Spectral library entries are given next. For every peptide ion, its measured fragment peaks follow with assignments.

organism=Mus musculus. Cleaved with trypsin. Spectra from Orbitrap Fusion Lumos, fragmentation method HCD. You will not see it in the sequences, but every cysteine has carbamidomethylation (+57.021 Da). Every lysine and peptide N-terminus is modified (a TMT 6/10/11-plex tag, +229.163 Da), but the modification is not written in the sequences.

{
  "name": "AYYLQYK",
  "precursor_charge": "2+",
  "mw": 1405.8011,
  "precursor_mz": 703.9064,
  "moz": [136.076,173.149,176.159,188.159,230.170,256.144,273.212,284.139,301.207,330.234,358.229,376.276,436.276,464.271,539.339,547.340,599.339,618.377,627.334,650.370,667.397,695.393,740.418,757.444,765.445,766.448,780.481,789.431,840.482,868.476,943.544,952.526,1031.541,1048.576,1049.579,1106.607,1177.643,1248.681,1251.690,1252.687],
  "i": [6,7,6,6,100,6,14,8,30,26,35,30,10,33,22,15,15,16,39,8,19,6,27,7,12,16,18,6,6,24,13,8,9,13,48,11,10,23,22,29],
  "ann": ["imm Y","","","","tag ion","","a1","","b1","","","y1","a2","b2","y2","","a3","","b3","y3-NH3","y3","prec-NH3²⁺","b4","","","","y4","","a5","b5","y5","","b6","","","y6","","","",""]
}
Confidence in the match: near certain, 99%